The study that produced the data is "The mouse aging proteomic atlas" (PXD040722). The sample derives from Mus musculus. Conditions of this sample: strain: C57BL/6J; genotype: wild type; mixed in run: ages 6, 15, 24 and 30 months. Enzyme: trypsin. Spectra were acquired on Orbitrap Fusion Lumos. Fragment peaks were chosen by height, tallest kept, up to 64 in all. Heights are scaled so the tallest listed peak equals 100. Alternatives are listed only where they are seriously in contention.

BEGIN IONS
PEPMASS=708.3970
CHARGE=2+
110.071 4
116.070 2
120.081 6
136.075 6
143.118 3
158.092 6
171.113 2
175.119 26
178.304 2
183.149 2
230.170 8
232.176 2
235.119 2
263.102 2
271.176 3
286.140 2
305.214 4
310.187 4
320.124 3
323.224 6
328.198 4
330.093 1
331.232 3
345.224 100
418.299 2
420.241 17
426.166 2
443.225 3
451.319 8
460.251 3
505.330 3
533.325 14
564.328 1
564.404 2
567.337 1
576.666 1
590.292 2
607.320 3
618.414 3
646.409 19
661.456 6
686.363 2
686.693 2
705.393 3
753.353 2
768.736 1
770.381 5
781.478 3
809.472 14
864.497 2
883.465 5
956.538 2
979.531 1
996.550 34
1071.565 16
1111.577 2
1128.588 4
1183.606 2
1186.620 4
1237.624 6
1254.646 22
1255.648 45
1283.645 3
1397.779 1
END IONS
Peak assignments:
| m/z | ion |
|---|---|
| 175.12 | y1 +R |
| 345.22 | y3 +GL |
| 460.25 | y4 +D |
| 607.32 | y5 +F |
| 770.38 | y6 +Y |
| 883.47 | y7 +L |
| 996.55 | y8 +L |
| 420.24 | b1 +[TMTpro]-D |
| 533.33 | b2 +L |
| 646.41 | b3 +L |
| 809.47 | b4 +Y |
| 956.54 | b5 +F |
| 1071.57 | b6 +D |
| 1128.59 | b7 +G |
| 158.09 | y1-NH3 |
| 271.18 | y2-NH3 |
| 328.20 | y3-NH3 |
| 443.23 | y4-NH3 |
| 590.29 | y5-NH3 |
| 753.35 | y6-NH3 |
| 979.53 | y8-NH3 |
| 505.33 | a2 |
| 618.41 | a3 |
| 781.48 | a4 |
| 143.12 | internal GL-CO |
| 171.11 | internal GL |
| 263.10 | internal FD |
| 286.14 | internal DGL |
| 320.12 | internal FDG |
| 426.17 | internal YFD |
| 120.08 | immonium F |
| 136.08 | immonium Y |
| 305.21 | cleaved tag |
Sequences that fit:
1) [TMTpro]-DLLYFDGLR - confident, 99%
Modified residues: a TMTpro tag on the N-terminus; Elemental formula: C60[13C]7H103N13[15N]2O18; Theoretical neutral mass: 1414.7781 Da; Mass error: +0.9 ppm; Matched intensity: 68%; Backbone bonds with an ion: 8 of 8; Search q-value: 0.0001; Source protein: Plakophilin-3 (Pkp3, Q9QY23); Protein's organism: Mus musculus; Measured neutral mass: 1414.779 Da